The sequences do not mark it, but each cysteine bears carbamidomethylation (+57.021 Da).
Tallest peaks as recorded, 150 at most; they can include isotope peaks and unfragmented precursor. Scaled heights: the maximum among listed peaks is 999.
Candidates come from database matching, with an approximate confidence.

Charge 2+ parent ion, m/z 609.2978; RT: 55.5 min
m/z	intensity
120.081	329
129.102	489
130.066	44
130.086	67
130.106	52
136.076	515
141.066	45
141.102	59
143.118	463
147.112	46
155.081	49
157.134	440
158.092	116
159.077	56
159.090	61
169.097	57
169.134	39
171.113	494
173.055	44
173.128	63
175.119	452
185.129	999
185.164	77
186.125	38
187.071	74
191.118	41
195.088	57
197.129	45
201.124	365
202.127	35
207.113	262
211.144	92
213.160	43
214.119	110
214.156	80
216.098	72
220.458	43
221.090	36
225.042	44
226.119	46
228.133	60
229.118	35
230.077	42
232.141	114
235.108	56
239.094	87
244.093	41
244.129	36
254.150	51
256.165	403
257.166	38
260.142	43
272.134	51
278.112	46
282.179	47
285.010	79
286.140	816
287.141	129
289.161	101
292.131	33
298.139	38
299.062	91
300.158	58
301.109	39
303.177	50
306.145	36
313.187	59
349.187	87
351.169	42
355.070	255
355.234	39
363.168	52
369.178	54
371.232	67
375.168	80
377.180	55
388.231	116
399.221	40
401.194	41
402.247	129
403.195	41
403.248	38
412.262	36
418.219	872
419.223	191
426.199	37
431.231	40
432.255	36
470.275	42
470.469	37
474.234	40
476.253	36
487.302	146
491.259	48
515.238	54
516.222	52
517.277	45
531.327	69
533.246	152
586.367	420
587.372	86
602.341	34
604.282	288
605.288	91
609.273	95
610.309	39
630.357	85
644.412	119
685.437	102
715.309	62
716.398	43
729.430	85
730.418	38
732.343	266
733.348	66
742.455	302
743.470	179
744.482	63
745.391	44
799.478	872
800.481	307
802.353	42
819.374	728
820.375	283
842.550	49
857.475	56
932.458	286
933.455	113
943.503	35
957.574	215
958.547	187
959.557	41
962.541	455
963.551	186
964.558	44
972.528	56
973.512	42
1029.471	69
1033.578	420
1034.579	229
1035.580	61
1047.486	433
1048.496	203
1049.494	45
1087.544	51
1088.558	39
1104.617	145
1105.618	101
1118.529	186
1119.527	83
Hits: {"VADLSQADWGR": "99%"}
Monoisotopic mass: 1216.5836 Da; Precursor error: -2.1 ppm; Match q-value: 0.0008
Peak identities: y3 at 418.219 | b3 at 286.140 | y7 at 819.374 | b2 at 171.113 | a2 at 143.118 | y1 at 175.119 | y9 at 1047.486 | y5 at 604.282 | y8 at 932.458 | y7 isotope at 820.375 | y6 at 732.343 | y9 isotope at 1048.496 | y3 isotope at 419.223 | y10 at 1118.529 | y4 at 533.246 | b3 isotope at 287.141 | y1-NH3 at 158.092 | y2 at 232.141 | y8 isotope at 933.455 | y5 isotope at 605.288 | y10 isotope at 1119.527 | y9-H2O at 1029.471 | y6 isotope at 733.348 | y6-NH3 at 715.309 | imm(W) at 159.090 | int(ADL) at 300.158 | y4-H2O at 515.238 | y4-NH3 at 516.222 | y9 2nd isotope at 1049.494 | y7-NH3 at 802.353 | y3-NH3 at 401.194 | b4 at 399.221

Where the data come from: The protease used was trypsin. Fragmentation: HCD; instrument: Q Exactive.